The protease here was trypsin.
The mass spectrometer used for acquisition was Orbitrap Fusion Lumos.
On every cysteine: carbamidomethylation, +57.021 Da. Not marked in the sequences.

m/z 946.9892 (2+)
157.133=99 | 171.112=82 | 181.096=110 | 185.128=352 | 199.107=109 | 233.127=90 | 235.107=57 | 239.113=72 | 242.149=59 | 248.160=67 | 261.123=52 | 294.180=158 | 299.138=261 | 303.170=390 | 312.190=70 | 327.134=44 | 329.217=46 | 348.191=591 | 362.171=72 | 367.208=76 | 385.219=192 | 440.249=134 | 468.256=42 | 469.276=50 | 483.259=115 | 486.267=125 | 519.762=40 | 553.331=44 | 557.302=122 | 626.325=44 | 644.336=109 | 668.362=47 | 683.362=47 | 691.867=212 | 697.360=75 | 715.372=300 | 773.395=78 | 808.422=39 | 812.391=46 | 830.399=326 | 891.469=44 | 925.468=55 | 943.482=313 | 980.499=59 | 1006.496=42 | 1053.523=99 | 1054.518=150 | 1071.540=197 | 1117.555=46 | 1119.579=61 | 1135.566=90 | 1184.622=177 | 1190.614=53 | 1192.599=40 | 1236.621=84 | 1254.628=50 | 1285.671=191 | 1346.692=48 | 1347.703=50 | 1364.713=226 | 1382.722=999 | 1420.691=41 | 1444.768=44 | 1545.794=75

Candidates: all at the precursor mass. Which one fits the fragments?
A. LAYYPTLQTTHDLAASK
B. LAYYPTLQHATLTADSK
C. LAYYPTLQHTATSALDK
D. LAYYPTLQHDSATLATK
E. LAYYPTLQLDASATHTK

(E)
Count the b and y ions that match: 10 for A, 10 for B, 10 for C, 11 for D and 17 for E.

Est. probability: 0.99
Peak labels: 157.133 a(2) | 171.112 int(PT-28) | 181.096 int(PT-18) | 185.128 b(2) | 199.107 int(PT) | 233.127 int(YP-28) | 235.107 int(AY) | 239.113 int(TH) | 242.149 int(LQ) | 248.160 y(2) | 261.123 int(YP) | 294.180 int(PTL-18) | 299.138 int(YY-28) | 312.190 int(PTL) | 327.134 int(YY) | 348.191 b(3) | 362.171 int(YPT) | 367.208 y(3)-18 | 385.219 y(3) | 440.249 int(PTLQ) | 468.256 y(4)-18 | 486.267 y(4) | 553.331 int(PTLQL) | 557.302 y(5) | 626.325 y(6)-18 | 644.336 y(6) | 668.362 int(PTLQLD) | 691.867 y(13)^2 | 697.360 y(7)-18 | 715.372 y(7) | 773.395 y(14)^2 | 812.391 y(8)-18 | 830.399 y(8) | 925.468 y(9)-18 | 943.482 y(9) | 1053.523 y(10)-18 | 1054.518 y(10)-17 | 1071.540 y(10) | 1184.622 y(11) | 1285.671 y(12) | 1364.713 y(13)-18 | 1382.722 y(13) | 1545.794 y(14)